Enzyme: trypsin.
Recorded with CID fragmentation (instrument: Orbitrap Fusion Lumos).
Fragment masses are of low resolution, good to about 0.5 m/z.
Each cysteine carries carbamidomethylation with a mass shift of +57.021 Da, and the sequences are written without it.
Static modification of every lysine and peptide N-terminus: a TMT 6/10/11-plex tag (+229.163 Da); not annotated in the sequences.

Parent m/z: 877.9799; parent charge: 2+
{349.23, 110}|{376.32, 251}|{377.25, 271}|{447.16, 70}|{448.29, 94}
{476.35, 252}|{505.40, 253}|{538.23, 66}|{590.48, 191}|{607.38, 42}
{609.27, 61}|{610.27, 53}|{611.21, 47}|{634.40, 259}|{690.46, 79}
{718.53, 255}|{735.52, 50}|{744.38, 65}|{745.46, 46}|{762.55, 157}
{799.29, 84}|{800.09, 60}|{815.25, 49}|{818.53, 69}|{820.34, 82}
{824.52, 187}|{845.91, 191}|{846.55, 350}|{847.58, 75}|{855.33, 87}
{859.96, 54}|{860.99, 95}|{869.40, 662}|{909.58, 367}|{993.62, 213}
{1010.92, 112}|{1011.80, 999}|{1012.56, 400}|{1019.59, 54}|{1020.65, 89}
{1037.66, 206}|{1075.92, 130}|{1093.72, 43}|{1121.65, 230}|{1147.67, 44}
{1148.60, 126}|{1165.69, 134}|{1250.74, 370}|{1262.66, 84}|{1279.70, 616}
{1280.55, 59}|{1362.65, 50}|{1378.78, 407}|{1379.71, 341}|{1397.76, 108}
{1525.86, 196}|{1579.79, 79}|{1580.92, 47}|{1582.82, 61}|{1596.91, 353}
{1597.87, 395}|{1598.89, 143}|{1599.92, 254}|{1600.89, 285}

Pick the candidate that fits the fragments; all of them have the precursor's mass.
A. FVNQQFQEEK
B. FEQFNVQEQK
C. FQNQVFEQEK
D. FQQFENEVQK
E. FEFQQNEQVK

The peptide is FVNQQFQEEK (A). A count of matched b and y ions gives 17 for A, 7 for B, 10 for C, 8 for D and 7 for E.

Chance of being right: 99%
Ions assigned: 376.32 is y1, 505.40 is y2, 634.40 is y3, 762.55 is y4, 909.58 is y5, 1037.66 is y6, 1165.69 is y7, 1279.70 is y8, 1378.78 is y9, 377.25 is b1, 476.35 is b2, 590.48 is b3, 718.53 is b4, 846.55 is b5, 993.62 is b6, 1121.65 is b7, 1250.74 is b8, 744.38 is y4-H2O, 1019.59 is y6-H2O, 1020.65 is y6-NH3, 1147.67 is y7-H2O, 1148.60 is y7-NH3, 1262.66 is y8-NH3, 1362.65 is b9-NH3, 349.23 is a1, 448.29 is a2, 690.46 is a4, 818.53 is a5, 1093.72 is a7, 869.40 is precursor-H2O^2, 847.58 is b5 iso1, 1280.55 is y8 iso1